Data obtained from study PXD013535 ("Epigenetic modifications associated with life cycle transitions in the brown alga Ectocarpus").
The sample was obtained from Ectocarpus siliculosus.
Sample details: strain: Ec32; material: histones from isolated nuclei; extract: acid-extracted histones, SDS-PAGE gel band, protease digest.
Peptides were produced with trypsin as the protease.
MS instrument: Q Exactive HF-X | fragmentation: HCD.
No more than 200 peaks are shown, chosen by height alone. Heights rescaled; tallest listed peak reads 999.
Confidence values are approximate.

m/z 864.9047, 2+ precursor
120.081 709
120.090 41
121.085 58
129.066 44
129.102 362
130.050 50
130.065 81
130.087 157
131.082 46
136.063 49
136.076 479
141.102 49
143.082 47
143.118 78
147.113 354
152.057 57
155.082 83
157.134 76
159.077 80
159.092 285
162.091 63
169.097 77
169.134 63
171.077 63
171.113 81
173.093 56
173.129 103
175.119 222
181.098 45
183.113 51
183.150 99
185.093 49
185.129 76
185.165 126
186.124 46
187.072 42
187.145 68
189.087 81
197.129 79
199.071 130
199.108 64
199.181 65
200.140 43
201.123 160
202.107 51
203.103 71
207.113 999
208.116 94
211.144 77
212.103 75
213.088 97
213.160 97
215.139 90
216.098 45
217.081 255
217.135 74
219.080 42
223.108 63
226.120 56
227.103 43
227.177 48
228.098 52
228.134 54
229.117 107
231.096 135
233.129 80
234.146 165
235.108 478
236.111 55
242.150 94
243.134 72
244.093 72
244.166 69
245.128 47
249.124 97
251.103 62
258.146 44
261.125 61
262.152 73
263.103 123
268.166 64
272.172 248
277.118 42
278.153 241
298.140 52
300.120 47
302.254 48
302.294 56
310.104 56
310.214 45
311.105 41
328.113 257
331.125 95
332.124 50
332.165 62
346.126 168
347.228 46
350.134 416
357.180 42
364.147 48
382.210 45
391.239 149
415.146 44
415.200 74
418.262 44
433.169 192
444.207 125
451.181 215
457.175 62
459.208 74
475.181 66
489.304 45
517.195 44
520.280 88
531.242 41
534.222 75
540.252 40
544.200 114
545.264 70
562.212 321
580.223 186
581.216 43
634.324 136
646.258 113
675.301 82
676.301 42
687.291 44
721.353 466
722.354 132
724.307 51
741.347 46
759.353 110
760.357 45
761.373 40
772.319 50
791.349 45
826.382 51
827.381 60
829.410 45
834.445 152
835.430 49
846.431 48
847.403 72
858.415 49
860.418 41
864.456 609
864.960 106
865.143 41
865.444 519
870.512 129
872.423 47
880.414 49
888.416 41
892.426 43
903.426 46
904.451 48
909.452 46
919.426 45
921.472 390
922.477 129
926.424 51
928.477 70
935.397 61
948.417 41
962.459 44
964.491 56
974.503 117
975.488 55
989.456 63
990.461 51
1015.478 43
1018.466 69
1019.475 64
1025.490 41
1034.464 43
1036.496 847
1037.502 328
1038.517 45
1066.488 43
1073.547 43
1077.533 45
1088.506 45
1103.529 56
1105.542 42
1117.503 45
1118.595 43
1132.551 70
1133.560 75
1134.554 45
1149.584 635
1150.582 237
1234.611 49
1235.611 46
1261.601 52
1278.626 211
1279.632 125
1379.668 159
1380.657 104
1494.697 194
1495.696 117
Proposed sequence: SFDTEIDSLSNEIMK
Confidence: near certain
Modifications: none
Molecular formula: C73H117N17O29S
Precursor error: +1.4 ppm
Explained intensity: 54%
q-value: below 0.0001
Source protein: ATP synthase subunit b, chloroplastic (atpG, D1J794)
Measured neutral mass: 1727.795 Da
Order not shown by the fragments: S1-F2
Ion assignments:
120.081	imm F
121.085	imm F isotope
129.102	y1-H2O
130.087	y1-NH3
147.113	y1
173.129	SL-CO internal
183.113	SL-H2O internal
189.087	DT-CO internal
199.071	DT-H2O internal
201.123	SL internal
203.103	TE-CO internal
207.113	a2
208.116	a2 isotope
213.088	TE-H2O internal
215.139	EI-CO internal
216.098	NE-CO internal
217.081	DT internal
229.117	ID internal
231.096	TE internal
235.108	b2
236.111	b2 isotope
243.134	EI internal
244.093	NE internal
261.125	y2-NH3
263.103	FD internal
278.153	y2
328.113	DTE-H2O internal
331.125	SNE internal
332.124	b3-H2O
346.126	DTE internal
350.134	b3
364.147	FDT internal
391.239	y3
433.169	b4-H2O
444.207	LSNE internal
451.181	b4
459.208	DTEI internal
520.280	y4
562.212	b5-H2O
580.223	b5
634.324	y5
675.301	b6-H2O
676.301	b6-H2O isotope
721.353	y6
722.354	y6 isotope
834.445	y7
904.451	y8-NH3
921.472	y8
922.477	y8 isotope
1036.496	y9
1037.502	y9 isotope
1132.551	y10-NH3
1133.560	y10-NH3 isotope
1134.554	y10-NH3 2nd isotope
1149.584	y10
1150.582	y10 isotope
1261.601	y11-NH3
1278.626	y11
1279.632	y11 isotope
1379.668	y12
1494.697	y13
1495.696	y13 isotope